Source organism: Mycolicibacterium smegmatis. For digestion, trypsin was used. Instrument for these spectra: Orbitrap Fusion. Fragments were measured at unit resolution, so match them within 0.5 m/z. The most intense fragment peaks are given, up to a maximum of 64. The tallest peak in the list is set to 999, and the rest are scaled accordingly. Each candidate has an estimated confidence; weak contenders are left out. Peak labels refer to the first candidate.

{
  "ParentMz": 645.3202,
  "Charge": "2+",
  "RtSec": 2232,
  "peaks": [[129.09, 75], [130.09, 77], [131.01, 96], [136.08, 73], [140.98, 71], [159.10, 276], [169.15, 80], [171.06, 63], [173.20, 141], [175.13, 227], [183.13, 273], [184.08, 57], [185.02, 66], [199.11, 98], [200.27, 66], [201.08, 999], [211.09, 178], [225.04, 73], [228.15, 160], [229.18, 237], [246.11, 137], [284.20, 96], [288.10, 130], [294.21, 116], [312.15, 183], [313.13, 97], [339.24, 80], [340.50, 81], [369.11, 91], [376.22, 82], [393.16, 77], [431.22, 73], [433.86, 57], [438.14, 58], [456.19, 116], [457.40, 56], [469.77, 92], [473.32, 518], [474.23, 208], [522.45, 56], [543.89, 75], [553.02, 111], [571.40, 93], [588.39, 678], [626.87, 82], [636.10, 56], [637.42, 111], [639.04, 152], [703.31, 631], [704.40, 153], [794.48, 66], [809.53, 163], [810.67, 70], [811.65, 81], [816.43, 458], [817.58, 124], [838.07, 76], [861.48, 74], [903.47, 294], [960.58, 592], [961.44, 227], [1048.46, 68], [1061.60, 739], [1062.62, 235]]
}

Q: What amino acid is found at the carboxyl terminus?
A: Arginine (R).

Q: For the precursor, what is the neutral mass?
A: Neutral mass: 1288.626 Da; formula: (m/z − 1.00728) × 2.

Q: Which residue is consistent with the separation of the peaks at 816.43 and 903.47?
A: Here the gap is 87.04, a match for serine (S) with its residue mass of 87.03.

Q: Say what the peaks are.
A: 175.13 y1 +R, 288.10 y2 +L, 473.32 y4 +GQ, 588.39 y5 +D, 703.31 y6 +D, 816.43 y7 +L, 903.47 y8 +S, 960.58 y9 +G, 1061.60 y10 +T, 229.18 b2 +EV, 474.23 b5 +TGS, 571.40 y5-NH3, 211.09 b2-H2O, 312.15 b3-H2O, 369.11 b4-H2O, 456.19 b5-H2O, 201.08 a2, 704.40 y6 M+1, 817.58 y7 M+1, 961.44 y9 M+1, 1062.62 y10 M+1

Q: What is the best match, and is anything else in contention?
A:
  EVTGSLDDGQLR: secure, 99%

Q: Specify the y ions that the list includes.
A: y1, y2, y4, y5, y6, y7, y8, y9 and y10.

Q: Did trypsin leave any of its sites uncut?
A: None present.

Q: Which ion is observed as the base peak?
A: The ion a2 accounts for m/z 201.08: the first 2 residues (EV), charge 1+, minus CO.